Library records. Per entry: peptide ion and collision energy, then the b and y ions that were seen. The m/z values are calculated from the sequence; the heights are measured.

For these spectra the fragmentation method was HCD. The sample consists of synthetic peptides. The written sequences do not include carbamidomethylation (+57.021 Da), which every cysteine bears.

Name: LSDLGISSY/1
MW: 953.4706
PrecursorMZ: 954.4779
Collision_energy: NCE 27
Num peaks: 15
182.08 3 y1
201.12 4 b2
269.11 8 y2
316.15 23 b3
356.15 13 y3
429.23 9 b4
469.23 6 y4
486.26 100 b5
526.25 14 y5
599.34 67 b6
639.33 11 y6
686.37 24 b7
754.36 4 y7
773.40 12 b8
841.39 1 y8

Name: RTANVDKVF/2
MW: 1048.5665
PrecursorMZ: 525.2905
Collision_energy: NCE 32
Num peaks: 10
166.09 8 y1
265.15 14 y2
329.19 2 b3
393.22 2 b7^2
393.25 2 y3
442.75 82 b8^2
542.30 33 b5
657.33 100 b6
785.43 58 b7
884.49 3 b8

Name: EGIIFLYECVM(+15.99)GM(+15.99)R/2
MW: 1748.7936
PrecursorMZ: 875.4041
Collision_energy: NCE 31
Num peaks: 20
175.12 8 y1
187.07 37 b2
300.16 100 b3
322.15 1 y2
379.18 17 y3
413.24 23 b4
526.21 15 y4
539.21 5 y8^2
560.31 23 b5
595.75 3 y9^2
625.28 9 y5
669.29 2 y10^2
673.39 6 b6
785.31 29 y6
836.46 2 b7
914.35 48 y7
1077.42 80 y8
1190.50 47 y9
1337.57 39 y10
1450.65 6 y11

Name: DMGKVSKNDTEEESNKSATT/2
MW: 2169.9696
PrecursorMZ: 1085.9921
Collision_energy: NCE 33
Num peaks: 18
247.07 13 b2
432.19 33 b4
507.28 35 y5
531.26 100 b5
618.29 29 b6
708.35 24 y7
746.39 18 b7
832.86 24 b15^2
896.90 40 b16^2
940.42 85 b17^2
962.96 22 y18^2
966.44 18 y9
975.46 29 b9
975.94 65 b18^2
1026.46 69 b19^2
1028.48 51 y19^2
1196.53 20 y11
1425.60 15 y13

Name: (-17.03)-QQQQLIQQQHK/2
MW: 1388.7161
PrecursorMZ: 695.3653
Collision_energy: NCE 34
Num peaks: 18
147.11 12 y1
240.10 70 b2
284.17 39 y2
368.16 97 b3
391.22 3 y6^2
412.23 13 y3
447.76 2 y7^2
496.22 100 b4
511.79 3 y8^2
540.29 24 y4
575.82 2 y9^2
609.30 52 b5
668.35 57 y5
722.38 8 b6
781.43 73 y6
894.52 45 y7
1022.57 12 y8
1150.63 2 y9